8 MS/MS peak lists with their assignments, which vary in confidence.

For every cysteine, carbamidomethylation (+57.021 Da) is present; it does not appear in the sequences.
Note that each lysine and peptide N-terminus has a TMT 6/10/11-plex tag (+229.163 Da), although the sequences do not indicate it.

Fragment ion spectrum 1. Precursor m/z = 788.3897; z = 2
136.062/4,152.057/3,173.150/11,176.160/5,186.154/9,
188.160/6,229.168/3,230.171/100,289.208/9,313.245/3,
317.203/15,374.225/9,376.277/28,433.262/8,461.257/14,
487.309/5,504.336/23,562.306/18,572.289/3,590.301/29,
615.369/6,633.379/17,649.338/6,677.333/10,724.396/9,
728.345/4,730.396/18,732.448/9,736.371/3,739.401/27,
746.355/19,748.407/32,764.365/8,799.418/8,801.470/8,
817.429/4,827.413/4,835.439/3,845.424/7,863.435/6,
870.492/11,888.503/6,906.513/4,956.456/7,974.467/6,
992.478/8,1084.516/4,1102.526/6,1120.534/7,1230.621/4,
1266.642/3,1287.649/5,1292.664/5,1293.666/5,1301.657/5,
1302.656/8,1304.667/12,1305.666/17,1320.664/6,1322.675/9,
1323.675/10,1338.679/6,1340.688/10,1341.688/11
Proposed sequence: SGSESS(ph)VEQK (98%)
Molecular formula: C56[13C]8H109N14[15N]2O27P
Bonds covered: 9 of 9
Residues the ladder does not order: none
Explained peaks:
136.062/4 = none,152.057/3 = none,173.150/11 = none,176.160/5 = none,186.154/9 = none,
188.160/6 = none,229.168/3 = none,230.171/100 = cleaved tag,289.208/9 = a1,313.245/3 = none,
317.203/15 = b1,374.225/9 = b2,376.277/28 = y1,433.262/8 = a3,461.257/14 = b3,
487.309/5 = y2-NH3,504.336/23 = y2,562.306/18 = a4,572.289/3 = b4-H2O,590.301/29 = b4,
615.369/6 = y3-H2O,633.379/17 = y3,649.338/6 = a5,677.333/10 = b5,724.396/9 = none,
728.345/4 = none,730.396/18 = none,732.448/9 = y4,736.371/3 = none,739.401/27 = parent-H3PO4++,
746.355/19 = b6-H3PO4,748.407/32 = none,764.365/8 = none,799.418/8 = none,801.470/8 = y5-H3PO4,
817.429/4 = none,827.413/4 = none,835.439/3 = none,845.424/7 = b7-H3PO4,863.435/6 = none,
870.492/11 = none,888.503/6 = y6-H3PO4,906.513/4 = none,956.456/7 = none,974.467/6 = b8-H3PO4,
992.478/8 = none,1084.516/4 = none,1102.526/6 = b9-H3PO4,1120.534/7 = none,1230.621/4 = none,
1266.642/3 = none,1287.649/5 = none,1292.664/5 = none,1293.666/5 = none,1301.657/5 = none,
1302.656/8 = none,1304.667/12 = none,1305.666/17 = none,1320.664/6 = none,1322.675/9 = none,
1323.675/10 = none,1338.679/6 = none,1340.688/10 = none,1341.688/11 = none

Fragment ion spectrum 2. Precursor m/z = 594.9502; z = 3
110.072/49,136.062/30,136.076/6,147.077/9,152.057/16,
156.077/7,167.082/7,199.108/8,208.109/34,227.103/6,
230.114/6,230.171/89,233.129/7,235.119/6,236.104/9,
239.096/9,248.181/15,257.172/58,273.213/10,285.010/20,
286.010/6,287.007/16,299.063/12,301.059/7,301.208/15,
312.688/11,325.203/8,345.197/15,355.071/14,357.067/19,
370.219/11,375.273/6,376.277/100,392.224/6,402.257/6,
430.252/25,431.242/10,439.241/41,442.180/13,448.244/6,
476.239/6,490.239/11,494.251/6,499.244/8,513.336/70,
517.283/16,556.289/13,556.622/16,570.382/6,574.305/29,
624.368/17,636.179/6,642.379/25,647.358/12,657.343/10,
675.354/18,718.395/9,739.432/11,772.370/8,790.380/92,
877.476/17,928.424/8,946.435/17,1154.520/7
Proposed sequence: AQ(deam)SGTDSS(ph)PEHK (80%); AQ(deam)SGTDS(ph)SPEHK (15%)
Positional isomers that this scan does not fully resolve.
Explained peaks under the best match:
110.072/49 = immonium H,136.062/30 = none,136.076/6 = none,147.077/9 = none,152.057/16 = none,
156.077/7 = none,167.082/7 = none,199.108/8 = int PE-CO,208.109/34 = none,227.103/6 = int PE,
230.114/6 = none,230.171/89 = cleaved tag,233.129/7 = none,235.119/6 = none,236.104/9 = none,
239.096/9 = none,248.181/15 = none,257.172/58 = y2++,273.213/10 = a1,285.010/20 = none,
286.010/6 = none,287.007/16 = none,299.063/12 = none,301.059/7 = none,301.208/15 = b1,
312.688/11 = y3-H2O++,325.203/8 = none,345.197/15 = none,355.071/14 = none,357.067/19 = none,
370.219/11 = y4++,375.273/6 = none,376.277/100 = y1,392.224/6 = none,402.257/6 = a2,
430.252/25 = b2,431.242/10 = none,439.241/41 = none,442.180/13 = none,448.244/6 = y6-H3PO4++,
476.239/6 = none,490.239/11 = none,494.251/6 = none,499.244/8 = none,513.336/70 = y2,
517.283/16 = b3,556.289/13 = b4-H2O,556.622/16 = none,570.382/6 = none,574.305/29 = b4,
624.368/17 = y3-H2O,636.179/6 = none,642.379/25 = y3,647.358/12 = a5,657.343/10 = b5-H2O,
675.354/18 = b5,718.395/9 = none,739.432/11 = y4,772.370/8 = b6-H2O,790.380/92 = b6,
877.476/17 = none,928.424/8 = none,946.435/17 = b8-H3PO4,1154.520/7 = none

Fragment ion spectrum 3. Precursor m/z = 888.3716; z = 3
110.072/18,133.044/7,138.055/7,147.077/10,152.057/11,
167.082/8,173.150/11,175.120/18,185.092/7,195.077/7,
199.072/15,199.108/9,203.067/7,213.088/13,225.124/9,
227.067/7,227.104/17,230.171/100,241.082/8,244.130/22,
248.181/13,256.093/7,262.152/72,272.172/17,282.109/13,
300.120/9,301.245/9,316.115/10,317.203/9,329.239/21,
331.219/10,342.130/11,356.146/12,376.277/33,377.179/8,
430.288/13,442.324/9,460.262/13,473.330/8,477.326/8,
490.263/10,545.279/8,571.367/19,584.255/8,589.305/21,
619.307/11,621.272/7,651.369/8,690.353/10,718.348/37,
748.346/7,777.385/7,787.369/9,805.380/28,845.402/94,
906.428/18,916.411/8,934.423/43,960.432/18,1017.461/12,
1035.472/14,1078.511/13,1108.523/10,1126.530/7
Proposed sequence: TEEESETESEGS(ph)VDPEELDSR (55%); TEEESETES(ph)EGSVDPEELDSR (45%)
Positional isomers that this scan does not fully resolve.
Explained peaks under the best match:
110.072/18 = none,133.044/7 = none,138.055/7 = none,147.077/10 = none,152.057/11 = none,
167.082/8 = none,173.150/11 = none,175.120/18 = y1,185.092/7 = int DP-CO,195.077/7 = none,
199.072/15 = none,199.108/9 = int PE-CO,203.067/7 = int DS,213.088/13 = int DP,225.124/9 = none,
227.067/7 = none,227.104/17 = int PE,230.171/100 = cleaved tag,241.082/8 = none,244.130/22 = none,
248.181/13 = none,256.093/7 = none,262.152/72 = y2,272.172/17 = none,282.109/13 = none,
300.120/9 = none,301.245/9 = none,316.115/10 = none,317.203/9 = none,329.239/21 = none,
331.219/10 = b1,342.130/11 = int DPE,356.146/12 = int PEE,376.277/33 = none,377.179/8 = y3,
430.288/13 = none,442.324/9 = none,460.262/13 = b2,473.330/8 = none,477.326/8 = none,
490.263/10 = y4,545.279/8 = none,571.367/19 = none,584.255/8 = int PEELD,589.305/21 = b3,
619.307/11 = y5,621.272/7 = none,651.369/8 = none,690.353/10 = a4,718.348/37 = b4,
748.346/7 = y6,777.385/7 = a5,787.369/9 = b5-H2O,805.380/28 = b5,845.402/94 = y7,
906.428/18 = a6,916.411/8 = b6-H2O,934.423/43 = b6,960.432/18 = y8,1017.461/12 = b7-H2O,
1035.472/14 = b7,1078.511/13 = none,1108.523/10 = none,1126.530/7 = none

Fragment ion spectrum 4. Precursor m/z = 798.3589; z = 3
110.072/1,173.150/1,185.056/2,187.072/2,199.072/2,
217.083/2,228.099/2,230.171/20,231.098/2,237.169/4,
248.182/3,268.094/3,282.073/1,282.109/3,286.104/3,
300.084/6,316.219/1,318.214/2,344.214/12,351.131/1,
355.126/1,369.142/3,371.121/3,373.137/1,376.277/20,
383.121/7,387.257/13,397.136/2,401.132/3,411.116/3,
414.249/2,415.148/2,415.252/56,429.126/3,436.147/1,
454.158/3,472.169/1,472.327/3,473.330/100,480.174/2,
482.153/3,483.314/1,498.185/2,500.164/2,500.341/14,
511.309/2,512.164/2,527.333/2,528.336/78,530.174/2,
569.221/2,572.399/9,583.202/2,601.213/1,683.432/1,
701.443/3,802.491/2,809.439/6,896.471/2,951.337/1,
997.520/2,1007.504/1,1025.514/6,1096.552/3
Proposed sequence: NAIPS(ph)DSEADS(ph)DTEVPK (75%); NAIPSDS(ph)EADS(ph)DTEVPK (15%)
Positional isomers that this scan does not fully resolve.
Explained peaks under the best match:
110.072/1 = none,173.150/1 = none,185.056/2 = none,187.072/2 = int AD,199.072/2 = int SE-H2O,
217.083/2 = int SE,228.099/2 = none,230.171/20 = cleaved tag,231.098/2 = int TE,237.169/4 = y2++,
248.182/3 = none,268.094/3 = none,282.073/1 = none,282.109/3 = none,286.104/3 = none,
300.084/6 = none,316.219/1 = a1,318.214/2 = none,344.214/12 = b1,351.131/1 = none,
355.126/1 = none,369.142/3 = none,371.121/3 = none,373.137/1 = none,376.277/20 = y1,
383.121/7 = none,387.257/13 = a2,397.136/2 = none,401.132/3 = none,411.116/3 = none,
414.249/2 = none,415.148/2 = none,415.252/56 = b2,429.126/3 = none,436.147/1 = none,
454.158/3 = none,472.169/1 = none,472.327/3 = none,473.330/100 = y2,480.174/2 = none,
482.153/3 = none,483.314/1 = none,498.185/2 = none,500.164/2 = none,500.341/14 = a3,
511.309/2 = b3-NH3,512.164/2 = none,527.333/2 = none,528.336/78 = b3,530.174/2 = none,
569.221/2 = none,572.399/9 = y3,583.202/2 = none,601.213/1 = none,683.432/1 = y4-H2O,
701.443/3 = y4,802.491/2 = y5,809.439/6 = b6-H3PO4,896.471/2 = b7-H3PO4,951.337/1 = none,
997.520/2 = none,1007.504/1 = none,1025.514/6 = b8-H3PO4,1096.552/3 = b9-H3PO4

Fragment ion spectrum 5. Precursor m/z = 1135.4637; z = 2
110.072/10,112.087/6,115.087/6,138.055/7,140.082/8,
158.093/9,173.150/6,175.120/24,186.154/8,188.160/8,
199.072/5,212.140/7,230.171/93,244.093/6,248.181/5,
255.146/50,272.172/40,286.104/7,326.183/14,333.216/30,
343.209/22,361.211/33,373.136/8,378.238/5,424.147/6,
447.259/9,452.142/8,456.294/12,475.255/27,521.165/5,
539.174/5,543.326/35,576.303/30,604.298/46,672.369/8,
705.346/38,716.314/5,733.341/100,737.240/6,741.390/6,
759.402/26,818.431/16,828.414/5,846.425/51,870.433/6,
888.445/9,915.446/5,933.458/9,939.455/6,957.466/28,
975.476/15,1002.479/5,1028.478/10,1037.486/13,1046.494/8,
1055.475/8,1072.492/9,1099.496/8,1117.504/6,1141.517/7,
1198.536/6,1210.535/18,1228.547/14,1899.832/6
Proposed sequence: MNEEISS(ph)DS(ph)ESESLAPR (90%); MNEEIS(ph)SDS(ph)ESESLAPR (5%)
Positional isomers that this scan does not fully resolve.
Molecular formula: C82[13C]4H143N22[15N]O42P2S
Bonds covered: 14 of 16
Residues the ladder does not order: S7-S9
Explained peaks under the best match:
110.072/10 = none,112.087/6 = immonium R-NH3,115.087/6 = none,138.055/7 = none,140.082/8 = none,
158.093/9 = y1-NH3,173.150/6 = none,175.120/24 = y1,186.154/8 = none,188.160/8 = none,
199.072/5 = none,212.140/7 = none,230.171/93 = cleaved tag,244.093/6 = int NE,248.181/5 = none,
255.146/50 = y2-NH3,272.172/40 = y2,286.104/7 = none,326.183/14 = y3-NH3,333.216/30 = a1,
343.209/22 = y3,361.211/33 = b1,373.136/8 = int NEE,378.238/5 = none,424.147/6 = none,
447.259/9 = a2,452.142/8 = none,456.294/12 = y4,475.255/27 = b2,521.165/5 = none,
539.174/5 = none,543.326/35 = y5,576.303/30 = a3,604.298/46 = b3,672.369/8 = y6,
705.346/38 = a4,716.314/5 = b4-NH3,733.341/100 = b4,737.240/6 = none,741.390/6 = y7-H2O,
759.402/26 = y7,818.431/16 = a5,828.414/5 = b5-H2O,846.425/51 = b5,870.433/6 = y8-H2O,
888.445/9 = y8,915.446/5 = b6-H2O,933.458/9 = b6,939.455/6 = none,957.466/28 = y9-H3PO4,
975.476/15 = none,1002.479/5 = b7-H3PO4,1028.478/10 = none,1037.486/13 = none,1046.494/8 = none,
1055.475/8 = none,1072.492/9 = y10-H3PO4,1099.496/8 = none,1117.504/6 = b8-H3PO4,1141.517/7 = none,
1198.536/6 = none,1210.535/18 = none,1228.547/14 = none,1899.832/6 = none

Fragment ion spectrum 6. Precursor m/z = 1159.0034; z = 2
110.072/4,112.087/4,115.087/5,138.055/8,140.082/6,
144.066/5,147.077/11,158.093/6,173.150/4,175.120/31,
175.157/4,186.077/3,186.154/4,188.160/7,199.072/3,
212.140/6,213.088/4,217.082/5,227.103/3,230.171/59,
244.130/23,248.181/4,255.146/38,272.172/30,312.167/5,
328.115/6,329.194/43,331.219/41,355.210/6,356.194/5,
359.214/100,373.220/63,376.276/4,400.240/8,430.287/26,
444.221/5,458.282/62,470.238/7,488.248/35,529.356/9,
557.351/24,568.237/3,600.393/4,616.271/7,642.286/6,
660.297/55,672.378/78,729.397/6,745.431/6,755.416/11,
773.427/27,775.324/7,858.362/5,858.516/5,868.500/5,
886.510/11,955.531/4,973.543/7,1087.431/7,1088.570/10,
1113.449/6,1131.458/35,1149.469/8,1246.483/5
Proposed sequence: no reliable match

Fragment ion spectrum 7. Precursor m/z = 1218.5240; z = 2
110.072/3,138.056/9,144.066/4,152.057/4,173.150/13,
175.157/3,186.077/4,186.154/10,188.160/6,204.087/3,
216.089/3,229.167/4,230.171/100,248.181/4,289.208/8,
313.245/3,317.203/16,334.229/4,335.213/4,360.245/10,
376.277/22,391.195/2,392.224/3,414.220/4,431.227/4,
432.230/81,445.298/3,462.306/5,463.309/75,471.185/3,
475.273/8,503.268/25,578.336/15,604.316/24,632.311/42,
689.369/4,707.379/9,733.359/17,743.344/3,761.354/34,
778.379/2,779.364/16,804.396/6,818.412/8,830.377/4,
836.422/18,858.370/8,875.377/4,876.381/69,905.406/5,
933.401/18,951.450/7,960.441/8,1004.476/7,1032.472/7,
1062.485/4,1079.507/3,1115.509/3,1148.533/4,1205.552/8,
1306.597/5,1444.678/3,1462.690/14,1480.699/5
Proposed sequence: SDAEEDGVTGS(ph)QDEEDSK (90%); SDAEEDGVT(ph)GSQDEEDSK (10%)
Positional isomers that this scan does not fully resolve.
Molecular formula: C88[13C]8H153N22[15N]2O47P
Bonds covered: 15 of 17
Residues the ladder does not order: T9-S11
Explained peaks under the best match:
110.072/3 = none,138.056/9 = none,144.066/4 = none,152.057/4 = none,173.150/13 = none,
175.157/3 = none,186.077/4 = none,186.154/10 = none,188.160/6 = none,204.087/3 = none,
216.089/3 = none,229.167/4 = none,230.171/100 = cleaved tag,248.181/4 = none,289.208/8 = a1,
313.245/3 = none,317.203/16 = b1,334.229/4 = none,335.213/4 = none,360.245/10 = none,
376.277/22 = y1,391.195/2 = none,392.224/3 = none,414.220/4 = b2-H2O,431.227/4 = none,
432.230/81 = b2,445.298/3 = y2-H2O,462.306/5 = none,463.309/75 = y2,471.185/3 = none,
475.273/8 = a3,503.268/25 = b3,578.336/15 = y3,604.316/24 = a4,632.311/42 = b4,
689.369/4 = y4-H2O,707.379/9 = y4,733.359/17 = a5,743.344/3 = b5-H2O,761.354/34 = b5,
778.379/2 = none,779.364/16 = none,804.396/6 = none,818.412/8 = y5-H2O,830.377/4 = none,
836.422/18 = y5,858.370/8 = b6-H2O,875.377/4 = none,876.381/69 = b6,905.406/5 = a7,
933.401/18 = b7,951.450/7 = y6,960.441/8 = none,1004.476/7 = a8,1032.472/7 = b8,
1062.485/4 = y7-NH3,1079.507/3 = y7,1115.509/3 = b9-H2O,1148.533/4 = y8-H3PO4,1205.552/8 = y9-H3PO4,
1306.597/5 = y10-H3PO4,1444.678/3 = none,1462.690/14 = y12-H3PO4,1480.699/5 = none

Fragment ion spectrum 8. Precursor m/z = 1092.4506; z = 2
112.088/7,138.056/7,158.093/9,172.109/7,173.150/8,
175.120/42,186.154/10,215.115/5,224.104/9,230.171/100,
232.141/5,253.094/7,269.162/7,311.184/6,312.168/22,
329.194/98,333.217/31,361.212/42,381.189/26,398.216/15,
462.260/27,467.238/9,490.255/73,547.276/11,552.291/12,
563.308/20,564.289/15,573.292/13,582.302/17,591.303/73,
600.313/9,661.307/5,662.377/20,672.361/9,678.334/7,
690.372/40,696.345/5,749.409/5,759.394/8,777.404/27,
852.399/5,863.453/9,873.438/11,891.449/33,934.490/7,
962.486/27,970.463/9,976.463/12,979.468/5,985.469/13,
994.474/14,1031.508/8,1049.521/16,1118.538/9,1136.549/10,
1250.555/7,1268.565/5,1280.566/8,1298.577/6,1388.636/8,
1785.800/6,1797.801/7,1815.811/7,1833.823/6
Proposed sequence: METVSNASSSS(ph)NPSS(ph)PGR (60%); METVSNASSS(ph)SNPSS(ph)PGR (30%); METVSNASS(ph)SSNPSS(ph)PGR (5%)
Positional isomers that this scan does not fully resolve.
Explained peaks under the best match:
112.088/7 = immonium R-NH3,138.056/7 = none,158.093/9 = y1-NH3,172.109/7 = none,173.150/8 = none,
175.120/42 = y1,186.154/10 = none,215.115/5 = y2-NH3,224.104/9 = none,230.171/100 = cleaved tag,
232.141/5 = y2,253.094/7 = none,269.162/7 = none,311.184/6 = y3-H2O,312.168/22 = y3-NH3,
329.194/98 = y3,333.217/31 = a1,361.212/42 = b1,381.189/26 = none,398.216/15 = y4-H3PO4,
462.260/27 = a2,467.238/9 = none,490.255/73 = b2,547.276/11 = none,552.291/12 = none,
563.308/20 = a3,564.289/15 = none,573.292/13 = b3-H2O,582.302/17 = y6-H3PO4,591.303/73 = b3,
600.313/9 = none,661.307/5 = none,662.377/20 = a4,672.361/9 = b4-H2O,678.334/7 = none,
690.372/40 = b4,696.345/5 = y7-H3PO4,749.409/5 = a5,759.394/8 = b5-H2O,777.404/27 = b5,
852.399/5 = none,863.453/9 = a6,873.438/11 = b6-H2O,891.449/33 = b6,934.490/7 = a7,
962.486/27 = b7,970.463/9 = none,976.463/12 = none,979.468/5 = none,985.469/13 = none,
994.474/14 = none,1031.508/8 = b8-H2O,1049.521/16 = b8,1118.538/9 = b9-H2O,1136.549/10 = b9,
1250.555/7 = none,1268.565/5 = none,1280.566/8 = none,1298.577/6 = none,1388.636/8 = none,
1785.800/6 = none,1797.801/7 = none,1815.811/7 = none,1833.823/6 = none

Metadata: Source species: Mus musculus. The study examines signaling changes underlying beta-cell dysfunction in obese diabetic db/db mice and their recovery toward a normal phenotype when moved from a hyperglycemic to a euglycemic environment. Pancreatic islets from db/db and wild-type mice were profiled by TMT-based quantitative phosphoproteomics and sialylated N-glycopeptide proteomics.